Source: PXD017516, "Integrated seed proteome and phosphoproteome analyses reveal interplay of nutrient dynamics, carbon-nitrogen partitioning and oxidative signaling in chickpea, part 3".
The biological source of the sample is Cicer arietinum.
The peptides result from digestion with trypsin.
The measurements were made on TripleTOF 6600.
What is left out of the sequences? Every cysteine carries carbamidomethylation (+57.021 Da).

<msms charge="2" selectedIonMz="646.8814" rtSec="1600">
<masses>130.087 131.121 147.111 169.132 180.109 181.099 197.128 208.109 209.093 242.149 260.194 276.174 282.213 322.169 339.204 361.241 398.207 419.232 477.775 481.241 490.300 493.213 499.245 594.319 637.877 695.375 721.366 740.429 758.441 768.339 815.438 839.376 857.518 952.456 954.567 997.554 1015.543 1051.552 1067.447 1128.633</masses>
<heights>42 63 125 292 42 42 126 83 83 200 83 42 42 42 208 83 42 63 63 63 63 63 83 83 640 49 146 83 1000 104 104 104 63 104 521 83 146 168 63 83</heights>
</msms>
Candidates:
1. QPIPVPSNVTIK 0.99
Modifications: none | Error: -1.3 ppm | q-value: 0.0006 | Source protein: Large ribosomal subunit protein uL6c (LOC101506719, A0A1S2Z2Y7) | Taxon: Cicer arietinum | Observed mass: 1291.748 Da
Peak labels: y1 at 147.111 | y2 at 260.194 | y3 at 361.241 | y7 at 758.441 | y8 at 857.518 | y9 at 954.567 | y9++ at 477.775 | b3 at 339.204 | y1-NH3 at 130.087 | y7-H2O at 740.429 | b2-H2O at 208.109 | b2-NH3 at 209.093 | b4-NH3 at 419.232 | b8-H2O at 815.438 | b10-H2O at 1015.543 | b11-H2O at 1128.633 | parent-H2O++ at 637.877 | internal PV-CO at 169.132 | internal PV at 197.128 | internal PSNVT at 499.245 | internal PVPSNV at 594.319